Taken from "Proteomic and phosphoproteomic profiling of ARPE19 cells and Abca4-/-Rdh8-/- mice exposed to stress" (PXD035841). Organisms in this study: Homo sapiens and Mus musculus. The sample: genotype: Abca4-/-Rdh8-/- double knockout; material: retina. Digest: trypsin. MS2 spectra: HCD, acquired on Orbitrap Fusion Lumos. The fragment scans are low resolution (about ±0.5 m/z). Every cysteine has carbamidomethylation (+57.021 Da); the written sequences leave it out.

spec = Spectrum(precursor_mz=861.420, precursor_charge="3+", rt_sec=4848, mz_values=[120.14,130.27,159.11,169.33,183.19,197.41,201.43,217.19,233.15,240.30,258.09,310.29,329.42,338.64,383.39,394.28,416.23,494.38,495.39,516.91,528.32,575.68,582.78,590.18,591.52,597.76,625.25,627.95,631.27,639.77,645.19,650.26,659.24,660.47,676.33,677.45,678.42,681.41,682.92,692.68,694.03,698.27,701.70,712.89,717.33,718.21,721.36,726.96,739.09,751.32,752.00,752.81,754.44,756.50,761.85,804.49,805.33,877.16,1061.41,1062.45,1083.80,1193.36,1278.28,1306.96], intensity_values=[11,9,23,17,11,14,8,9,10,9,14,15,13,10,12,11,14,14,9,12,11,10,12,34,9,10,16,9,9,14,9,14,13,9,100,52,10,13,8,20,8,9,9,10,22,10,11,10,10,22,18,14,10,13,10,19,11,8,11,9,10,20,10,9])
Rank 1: EKEFFDVWPVLMGEAQPYSGPR [probable, 90%]
Formula: C120H172N28O34S | Monoisotopic mass: 2581.2311 Da | Matched intensity: 39% | Bonds covered: 9 of 21 | From protein: Rod cGMP-specific 3',5'-cyclic phosphodiesterase subunit beta (Pde6b, P23440) | Order not shown by the fragments: E1-K2, E3-F5, D6-W8, V10-M12, G13-A15, P17-Y18, G20-R22
What each peak is: immonium F at 120.14, immonium W at 159.11, b2 at 258.09, y3 at 329.42, y4 at 416.23, b9++ at 590.18, y6 at 676.33, y6 isotope at 677.45, b5 at 681.41, y14++ at 751.32, b12++ at 761.85, y7 at 804.49, y7 isotope at 805.33, y10 at 1061.41, y10 isotope at 1062.45